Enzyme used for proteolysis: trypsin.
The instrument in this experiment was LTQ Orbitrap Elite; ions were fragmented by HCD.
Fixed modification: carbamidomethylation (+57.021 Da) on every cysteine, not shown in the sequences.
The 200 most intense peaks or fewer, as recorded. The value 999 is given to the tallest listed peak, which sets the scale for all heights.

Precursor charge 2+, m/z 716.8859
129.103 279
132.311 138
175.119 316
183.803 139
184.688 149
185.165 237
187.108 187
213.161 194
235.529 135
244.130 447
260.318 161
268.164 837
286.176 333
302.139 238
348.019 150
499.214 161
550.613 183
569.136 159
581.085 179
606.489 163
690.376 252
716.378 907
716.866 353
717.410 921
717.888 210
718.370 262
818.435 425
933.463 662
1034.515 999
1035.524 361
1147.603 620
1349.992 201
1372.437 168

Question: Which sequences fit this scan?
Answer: {"VSVLTDQTTALER": "near certain"}

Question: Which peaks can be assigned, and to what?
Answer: y1 (175.119); internal VL-CO (185.165); b2 (187.108); internal VL (213.161); b3-H2O (268.164); b3 (286.176); y6 (690.376); y7 (818.435); y8 (933.463); y9 (1034.515); y9 isotope (1035.524); y10 (1147.603)

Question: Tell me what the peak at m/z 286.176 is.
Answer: The peak at m/z 286.176 comes from b3, that is, the first 3 residues (VSV), charge 1+.